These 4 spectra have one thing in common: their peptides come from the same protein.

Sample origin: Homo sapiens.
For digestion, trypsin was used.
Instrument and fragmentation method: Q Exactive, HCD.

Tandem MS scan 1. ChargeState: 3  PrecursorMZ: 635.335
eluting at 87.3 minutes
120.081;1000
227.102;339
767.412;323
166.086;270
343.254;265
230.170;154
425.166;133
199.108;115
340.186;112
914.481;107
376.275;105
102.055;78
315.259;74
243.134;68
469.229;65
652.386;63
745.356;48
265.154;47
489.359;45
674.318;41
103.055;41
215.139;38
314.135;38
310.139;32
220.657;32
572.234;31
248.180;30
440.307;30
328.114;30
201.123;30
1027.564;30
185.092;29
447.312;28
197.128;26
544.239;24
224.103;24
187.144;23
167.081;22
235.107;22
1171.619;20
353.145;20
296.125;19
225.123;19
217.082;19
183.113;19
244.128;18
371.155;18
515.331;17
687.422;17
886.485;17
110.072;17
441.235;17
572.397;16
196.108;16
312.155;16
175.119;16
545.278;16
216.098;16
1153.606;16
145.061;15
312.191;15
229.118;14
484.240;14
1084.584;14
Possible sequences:
1. (+229.16)-LPPDDFLGSPELEVF - high, 99%
What each peak is: Imm-E at 102.055 | Imm-F at 120.081 | int. GS at 145.061 | y1 at 166.086 | int. SP-H2O at 167.081 | int. SP at 185.092 | int. PE-CO at 199.108 | int. EV-CO at 201.123 | int. EL-CO at 215.139 | int. EL-H2O at 225.123 | int. PE at 227.102 | int. EV at 229.118 | tag ion at 230.170 | int. EL at 243.134 | y2 at 265.154 | int. SPE-H2O at 296.125 | int. PPD at 310.139 | int. SPE at 314.135 | a1 at 315.259 | int. PDD at 328.114 | int. PEL at 340.186 | b1 at 343.254 | int. GSPE at 371.155 | int. PPDD at 425.166 | b2 at 440.307 | int. PELE at 469.229 | int. PPDDF at 572.234 | b4 at 652.386 | b5 at 767.412 | a6 at 886.485 | b6 at 914.481 | b7 at 1027.564 | b8 at 1084.584 | b9-H2O at 1153.606 | b9 at 1171.619

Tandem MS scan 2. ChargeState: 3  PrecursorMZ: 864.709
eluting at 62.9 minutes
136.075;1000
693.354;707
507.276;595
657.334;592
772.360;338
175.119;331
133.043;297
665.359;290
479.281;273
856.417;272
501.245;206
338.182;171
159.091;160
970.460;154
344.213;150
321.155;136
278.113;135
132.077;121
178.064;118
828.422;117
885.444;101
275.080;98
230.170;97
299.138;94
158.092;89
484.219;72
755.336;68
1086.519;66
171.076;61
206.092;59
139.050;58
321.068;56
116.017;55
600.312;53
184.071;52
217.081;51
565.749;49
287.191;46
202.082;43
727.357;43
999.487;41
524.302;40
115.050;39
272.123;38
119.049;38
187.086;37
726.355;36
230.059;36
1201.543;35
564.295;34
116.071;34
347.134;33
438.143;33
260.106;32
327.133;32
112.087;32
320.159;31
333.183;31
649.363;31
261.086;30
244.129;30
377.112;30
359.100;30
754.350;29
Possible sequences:
1. (+229.16)-GGYWYNC(+57.02)C(+57.02)TDSNLN(+0.98)GVYYR - high, 99%
What each peak is: Imm-R-NH3 at 112.087 | Imm-C(cam) at 133.043 | Imm-Y at 136.075 | y1-NH3 at 158.092 | Imm-W at 159.091 | y1 at 175.119 | int. SN-H2O at 184.071 | int. SN at 202.082 | int. TD at 217.081 | tag ion at 230.170 | int. N(+0.98)GV at 272.123 | int. NC(+57.02) at 275.080 | int. YN at 278.113 | b1 at 287.191 | int. YY-CO at 299.138 | int. GVY at 320.159 | int. C(+57.02)C(+57.02) at 321.068 | y2-NH3 at 321.155 | int. YY at 327.133 | y2 at 338.182 | b2 at 344.213 | int. C(+57.02)TD-H2O at 359.100 | int. C(+57.02)TD at 377.112 | int. YNC(+57.02) at 438.143 | a3 at 479.281 | y3-NH3 at 484.219 | y3 at 501.245 | b3 at 507.276 | y4 at 600.312 | y5 at 657.334 | a4 at 665.359 | b4 at 693.354 | y6-NH3 at 755.336 | y6 at 772.360 | a5 at 828.422 | b5 at 856.417 | y7 at 885.444 | b6 at 970.460 | y8 at 999.487 | y9 at 1086.519 | y10 at 1201.543

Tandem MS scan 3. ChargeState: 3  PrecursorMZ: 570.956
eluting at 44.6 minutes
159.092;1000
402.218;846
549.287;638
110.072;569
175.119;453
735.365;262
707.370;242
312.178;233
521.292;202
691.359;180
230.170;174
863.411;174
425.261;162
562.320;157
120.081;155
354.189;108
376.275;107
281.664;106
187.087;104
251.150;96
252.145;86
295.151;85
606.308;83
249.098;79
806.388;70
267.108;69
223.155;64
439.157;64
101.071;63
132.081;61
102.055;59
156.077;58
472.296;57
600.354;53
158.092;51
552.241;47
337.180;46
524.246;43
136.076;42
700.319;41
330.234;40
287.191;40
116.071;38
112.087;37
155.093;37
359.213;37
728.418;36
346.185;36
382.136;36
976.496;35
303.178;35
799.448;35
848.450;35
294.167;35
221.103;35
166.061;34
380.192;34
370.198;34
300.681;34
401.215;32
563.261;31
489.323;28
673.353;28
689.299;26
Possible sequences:
1. (+229.16)-GDFWLGN(+0.98)EHIHR - high, 99%
What each peak is: Imm-E at 102.055 | Imm-H at 110.072 | Imm-R-NH3 at 112.087 | Imm-F at 120.081 | y1-NH3 at 158.092 | Imm-W at 159.092 | y1 at 175.119 | int. HI-CO at 223.155 | tag ion at 230.170 | int. EH-H2O at 249.098 | int. HI at 251.150 | int. EH at 267.108 | y4++ at 281.664 | b1 at 287.191 | y2-H2O at 294.167 | y2-NH3 at 295.151 | y2 at 312.178 | y5-H2O++ at 337.180 | y5++ at 346.185 | int. EHI at 380.192 | int. N(+0.98)EH at 382.136 | b2 at 402.218 | y3 at 425.261 | int. GN(+0.98)EH at 439.157 | a3 at 521.292 | b3 at 549.287 | y4 at 562.320 | y5-H2O at 673.353 | y5 at 691.359 | a4 at 707.370 | b4 at 735.365 | y6 at 806.388 | b5 at 848.450 | y7 at 863.411 | y8 at 976.496

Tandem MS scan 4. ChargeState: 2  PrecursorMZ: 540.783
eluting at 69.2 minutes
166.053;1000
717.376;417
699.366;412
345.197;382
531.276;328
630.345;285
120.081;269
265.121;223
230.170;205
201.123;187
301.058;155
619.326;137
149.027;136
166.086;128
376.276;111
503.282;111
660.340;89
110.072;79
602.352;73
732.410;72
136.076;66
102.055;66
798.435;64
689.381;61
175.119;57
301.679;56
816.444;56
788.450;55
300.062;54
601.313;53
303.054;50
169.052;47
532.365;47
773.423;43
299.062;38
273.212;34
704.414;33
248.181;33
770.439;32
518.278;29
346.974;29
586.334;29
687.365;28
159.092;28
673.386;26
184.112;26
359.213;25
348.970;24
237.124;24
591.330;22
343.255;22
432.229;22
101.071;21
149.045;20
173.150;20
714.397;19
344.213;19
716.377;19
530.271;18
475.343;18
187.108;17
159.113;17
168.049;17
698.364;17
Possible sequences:
1. (+229.16)-DWVSVVM(+15.99) - high, 99%
What each peak is: y1-CH4SO at 102.055 | Imm-W at 159.092 | int. VS-CO at 159.113 | y1 at 166.053 | int. VS at 187.108 | y2-CH4SO at 201.123 | tag ion at 230.170 | y2 at 265.121 | b1 at 345.197 | a2 at 503.282 | b2 at 531.276 | a3 at 602.352 | b3 at 630.345 | a4 at 689.381 | b4-H2O at 699.366 | b4 at 717.376 | a5 at 788.450 | b5-H2O at 798.435 | b5 at 816.444

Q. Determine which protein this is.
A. Angiopoietin-related protein 7 (ANGPTL7, O43827).

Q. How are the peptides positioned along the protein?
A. DWVSVVM (73-79), LPPDDFLGSPELEVF (147-161), GDFWLGNEHIHR (200-211), GGYWYNCCTDSNLNGVYYR (291-309).

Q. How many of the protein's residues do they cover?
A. Coverage: 53 of 346 residues, 15%.